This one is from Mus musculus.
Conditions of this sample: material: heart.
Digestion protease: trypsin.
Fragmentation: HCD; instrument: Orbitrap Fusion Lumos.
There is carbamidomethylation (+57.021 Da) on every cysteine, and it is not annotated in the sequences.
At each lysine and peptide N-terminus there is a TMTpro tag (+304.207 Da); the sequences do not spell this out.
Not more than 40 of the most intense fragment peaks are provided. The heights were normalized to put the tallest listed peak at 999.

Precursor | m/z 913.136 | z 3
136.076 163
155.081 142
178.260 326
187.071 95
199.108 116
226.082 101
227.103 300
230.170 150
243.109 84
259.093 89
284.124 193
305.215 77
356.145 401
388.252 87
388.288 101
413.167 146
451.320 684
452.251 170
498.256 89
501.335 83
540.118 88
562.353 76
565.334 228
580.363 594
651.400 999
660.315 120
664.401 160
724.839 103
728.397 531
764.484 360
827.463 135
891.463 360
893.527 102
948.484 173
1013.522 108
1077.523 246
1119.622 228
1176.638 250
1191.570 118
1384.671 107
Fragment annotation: [(451.320, "y1 +K"), (580.363, "y2 +E"), (651.400, "y3 +A"), (764.484, "y4 +I"), (893.527, "y5 +E"), (1119.622, "y7 +PE"), (1176.638, "y8 +G"), (452.251, "b1 +M[Oxidation]"), (565.334, "b2 +L"), (728.397, "b3 +Y"), (891.463, "b4 +Y"), (948.484, "b5 +G"), (1077.523, "b6 +E"), (1191.570, "b7 +N"), (562.353, "y2-H2O"), (501.335, "b2-CH4SO"), (664.401, "b3-CH4SO"), (827.463, "b4-CH4SO"), (1013.522, "b6-CH4SO"), (1384.671, "b9-CH4SO"), (155.081, "internal-GP"), (187.071, "internal-GE"), (199.108, "internal-PE-CO"), (227.103, "internal-PE"), (243.109, "internal-NQ"), (259.093, "internal-EE"), (284.124, "internal-GPE"), (356.145, "internal-PEE"), (413.167, "internal-GPEE"), (136.076, "Y immonium"), (305.215, "whole tag")]
What it could be:
1. M[Oxidation]LYYGENQELGPEEIAEK (prob. 99%)
Modified residues: oxidation on M1 | Formula: C109[13C]14H191N23[15N]4O40S | Theoretical neutral mass: 2736.3813 Da | Share of listed intensity explained: 87% | Bond coverage: 14 of 17 | Protein match: Laminin subunit alpha-4 (Lama4, P97927) | Protein positions: 395-412 | Protein's organism: Mus musculus | Observed mass: 2736.386 Da | Residues whose order the peaks leave open: Q8-L10, P12-E13